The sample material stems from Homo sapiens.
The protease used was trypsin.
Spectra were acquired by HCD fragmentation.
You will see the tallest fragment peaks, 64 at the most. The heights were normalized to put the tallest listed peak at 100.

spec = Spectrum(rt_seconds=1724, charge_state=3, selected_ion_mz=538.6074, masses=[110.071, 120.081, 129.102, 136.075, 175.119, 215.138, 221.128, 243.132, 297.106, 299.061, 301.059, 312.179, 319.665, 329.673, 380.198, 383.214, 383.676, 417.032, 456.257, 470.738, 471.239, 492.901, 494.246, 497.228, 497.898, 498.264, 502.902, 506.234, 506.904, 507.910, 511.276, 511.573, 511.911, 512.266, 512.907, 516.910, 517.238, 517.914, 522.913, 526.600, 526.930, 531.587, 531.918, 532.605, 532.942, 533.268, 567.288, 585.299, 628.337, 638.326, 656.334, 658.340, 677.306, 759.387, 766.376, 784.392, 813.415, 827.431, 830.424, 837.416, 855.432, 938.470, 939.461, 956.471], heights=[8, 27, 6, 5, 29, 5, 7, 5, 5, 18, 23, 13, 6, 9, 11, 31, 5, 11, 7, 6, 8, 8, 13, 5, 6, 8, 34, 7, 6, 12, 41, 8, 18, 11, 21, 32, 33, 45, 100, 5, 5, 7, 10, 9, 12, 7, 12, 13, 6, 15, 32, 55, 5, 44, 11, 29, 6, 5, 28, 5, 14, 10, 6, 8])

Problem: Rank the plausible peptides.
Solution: [Acetyl]-GRLESAQATFQAHR 0.99

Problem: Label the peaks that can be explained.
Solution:
- 110.071: imm H
- 120.081: imm F
- 175.119: y1
- 215.138: int(LE-CO)
- 243.132: int(LE)
- 312.179: y2
- 319.665: b6-H2O(2+)
- 329.673: y5(2+)
- 380.198: y6(2+)
- 383.214: y3
- 470.738: y8-H2O(2+)
- 494.246: y4-NH3
- 498.264: b4
- 511.276: y4
- 532.605: prec-H2O(3+)
- 532.942: prec-H2O(3+) isotope
- 567.288: b5-H2O
- 585.299: b5
- 628.337: a6
- 638.326: b6-H2O
- 656.334: b6
- 658.340: y5
- 759.387: y6
- 766.376: b7-H2O
- 784.392: b7
- 827.431: a8
- 830.424: y7
- 837.416: b8-H2O
- 855.432: b8
- 938.470: b9-H2O
- 956.471: b9

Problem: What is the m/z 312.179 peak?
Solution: What appears at m/z 312.179 is y2, namely the last 2 residues (HR), charge 1+.

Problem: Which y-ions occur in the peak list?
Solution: y1, y2, y3, y4, y5, y6 and y7.

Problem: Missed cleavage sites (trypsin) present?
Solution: Missed cleavage count: 1; located after R2.

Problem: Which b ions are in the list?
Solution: b4, b5, b6, b7, b8 and b9.